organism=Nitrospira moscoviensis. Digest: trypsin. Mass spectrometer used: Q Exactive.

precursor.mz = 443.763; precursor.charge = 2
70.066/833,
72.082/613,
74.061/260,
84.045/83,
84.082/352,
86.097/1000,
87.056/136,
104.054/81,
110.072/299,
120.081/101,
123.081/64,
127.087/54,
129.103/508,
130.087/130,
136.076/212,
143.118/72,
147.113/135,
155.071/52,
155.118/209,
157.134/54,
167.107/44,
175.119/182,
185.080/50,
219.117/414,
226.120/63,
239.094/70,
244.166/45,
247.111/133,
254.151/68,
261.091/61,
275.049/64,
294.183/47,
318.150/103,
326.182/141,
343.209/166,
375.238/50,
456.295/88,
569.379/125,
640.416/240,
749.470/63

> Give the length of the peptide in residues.
Residues: 8.

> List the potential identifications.
M(ox)VALLPAR, 99%

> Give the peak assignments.
70.066 -> P immonium, 72.082 -> V immonium, 86.097 -> L/I immonium, 104.054 -> M immonium, 175.119 -> y1, 219.117 -> a2, 247.111 -> b2, 254.151 -> b3-CH4SO, 318.150 -> b3, 326.182 -> y3-NH3, 343.209 -> y3, 456.295 -> y4, 569.379 -> y5, 640.416 -> y6

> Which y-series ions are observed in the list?
y1, y3, y4, y5 and y6.

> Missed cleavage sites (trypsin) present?
The peptide contains none.

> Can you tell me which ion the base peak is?
Assignment for m/z 86.097: L/I immonium, i.e. the immonium ion of leucine or isoleucine.